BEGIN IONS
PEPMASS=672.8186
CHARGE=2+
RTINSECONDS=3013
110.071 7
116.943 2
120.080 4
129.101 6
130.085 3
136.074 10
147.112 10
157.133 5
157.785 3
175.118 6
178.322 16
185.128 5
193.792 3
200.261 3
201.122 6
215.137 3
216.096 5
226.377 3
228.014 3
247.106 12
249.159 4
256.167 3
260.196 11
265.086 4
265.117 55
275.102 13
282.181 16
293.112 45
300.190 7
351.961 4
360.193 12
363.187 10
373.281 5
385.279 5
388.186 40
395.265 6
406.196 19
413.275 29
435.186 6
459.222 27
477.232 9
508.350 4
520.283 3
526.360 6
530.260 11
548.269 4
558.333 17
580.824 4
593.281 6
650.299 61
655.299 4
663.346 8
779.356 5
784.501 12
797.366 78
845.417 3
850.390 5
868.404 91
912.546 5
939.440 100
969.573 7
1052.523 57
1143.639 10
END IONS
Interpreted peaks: 147.112 (y1), 363.187 (y3), 593.281 (y5), 650.299 (y6), 797.366 (y7), 868.404 (y8), 939.440 (y9), 1052.523 (y10), 293.112 (b2), 406.196 (b3), 477.232 (b4), 548.269 (b5), 129.101 (y1-H2O), 130.085 (y1-NH3), 779.356 (y7-H2O), 850.390 (y8-H2O), 275.102 (b2-H2O), 388.186 (b3-H2O), 459.222 (b4-H2O), 530.260 (b5-H2O), 265.117 (a2), 157.133 (internal LA-CO), 185.128 (internal LA), 256.167 (internal LAA), 435.186 (internal FGTE), 120.080 (Imm-F), 136.074 (Imm-Y)
Candidates, best first:
1. EYLAAFGTESEK | high, 99%
Molecular formula: C60H89N13O22
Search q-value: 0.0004
Precursor neutral mass: 1343.623 Da

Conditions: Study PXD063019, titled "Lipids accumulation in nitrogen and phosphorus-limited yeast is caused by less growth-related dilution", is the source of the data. The study's record names Yarrowia lipolytica and Rhodotorula toruloides. Sample details: strain: IFO0880; material: cells; method: label-free data-dependent acquisition, Orbitrap Fusion Lumos. Protease used: trypsin. The technique used to fragment the peptides was HCD.